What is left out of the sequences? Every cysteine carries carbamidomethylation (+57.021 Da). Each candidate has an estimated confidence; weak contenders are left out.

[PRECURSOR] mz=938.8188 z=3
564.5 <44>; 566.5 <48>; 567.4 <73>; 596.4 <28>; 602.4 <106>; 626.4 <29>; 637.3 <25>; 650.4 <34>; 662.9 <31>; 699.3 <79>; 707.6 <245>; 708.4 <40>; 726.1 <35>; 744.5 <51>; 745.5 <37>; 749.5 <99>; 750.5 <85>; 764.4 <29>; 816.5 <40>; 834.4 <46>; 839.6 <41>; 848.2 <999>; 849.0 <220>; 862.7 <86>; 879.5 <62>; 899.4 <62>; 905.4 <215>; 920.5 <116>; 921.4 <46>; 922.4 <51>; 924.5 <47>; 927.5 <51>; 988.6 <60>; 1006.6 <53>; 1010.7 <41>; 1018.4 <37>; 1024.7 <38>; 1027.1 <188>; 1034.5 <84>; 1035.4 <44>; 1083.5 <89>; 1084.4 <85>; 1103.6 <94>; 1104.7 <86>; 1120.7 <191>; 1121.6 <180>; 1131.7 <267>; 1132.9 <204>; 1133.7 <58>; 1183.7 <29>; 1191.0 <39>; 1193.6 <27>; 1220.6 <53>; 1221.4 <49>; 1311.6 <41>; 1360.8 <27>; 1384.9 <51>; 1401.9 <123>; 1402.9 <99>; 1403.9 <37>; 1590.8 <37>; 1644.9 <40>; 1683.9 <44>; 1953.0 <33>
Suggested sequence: AGSFSSLLDQNPPSPGQPTAIFLLSNR
Conf.: 0.90
Modified residues: none
Molecular formula: C125H196N34O40
Calculated mass: 2813.4348 Da
Bond coverage: 9 of 26
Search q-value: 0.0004
Precursor neutral mass: 2813.435 Da
Order not fixed by the main ion series: A1-L7, L8-Q10, P12-S14, P15-Q17, T19-A20, L23-R27
Peak annotations: 566.5 [y10(2+)], 602.4 [y5], 650.4 [b7], 707.6 [y13(2+)], 749.5 [y6], 848.2 [y16(2+)], 862.7 [y7], 905.4 [y17(2+)], 988.6 [b10-H2O], 1006.6 [b10], 1024.7 [b21-H2O(2+)], 1034.5 [y9], 1035.4 [y9+i], 1083.5 [y20(2+)], 1103.6 [b11-NH3], 1120.7 [b11], 1131.7 [y10], 1132.9 [y10+i], 1401.9 [b14], 1402.9 [b14+i], 1683.9 [b17], 1953.0 [b20]

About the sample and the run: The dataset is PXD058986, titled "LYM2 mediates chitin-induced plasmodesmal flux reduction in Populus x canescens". The origin of the sample is Populus tremula x Populus alba. The sample: strain: INRA 717-1B4; material: leaf; extract: chitin bead affinity pull-down, SDS-PAGE gel slice in-gel tryptic digest. Enzyme: trypsin. Spectra were acquired on LTQ Orbitrap Velos. Fragment m/z values are accurate only to about 0.5.